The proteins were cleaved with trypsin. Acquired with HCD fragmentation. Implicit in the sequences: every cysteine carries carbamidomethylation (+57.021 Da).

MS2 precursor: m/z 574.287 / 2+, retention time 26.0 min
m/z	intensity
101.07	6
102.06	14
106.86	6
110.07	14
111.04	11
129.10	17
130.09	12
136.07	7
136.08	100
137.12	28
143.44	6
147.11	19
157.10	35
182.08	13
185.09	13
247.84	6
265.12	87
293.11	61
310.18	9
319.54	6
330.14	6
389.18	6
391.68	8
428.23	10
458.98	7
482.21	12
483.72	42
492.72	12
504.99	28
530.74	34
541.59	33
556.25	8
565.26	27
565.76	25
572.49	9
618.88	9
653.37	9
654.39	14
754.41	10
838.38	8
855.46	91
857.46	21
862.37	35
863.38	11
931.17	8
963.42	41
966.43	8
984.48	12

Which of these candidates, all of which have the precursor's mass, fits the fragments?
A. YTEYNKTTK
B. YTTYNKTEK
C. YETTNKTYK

C, which is YETTNKTYK. How many b and y ions does each candidate match? 3 for A, 3 for B and 8 for C.

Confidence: firm, 98%
Matched peaks: immonium Y at 136.08; y7 at 855.46; a2 at 265.12; b2 at 293.11; y1 at 147.11; y1-H2O at 129.10; immonium E at 102.06; y1-NH3 at 130.09; b8-NH3^2 at 492.72; y6 at 754.41; y7^2 at 428.23; y5 at 653.37; y2 at 310.18; b7 at 838.38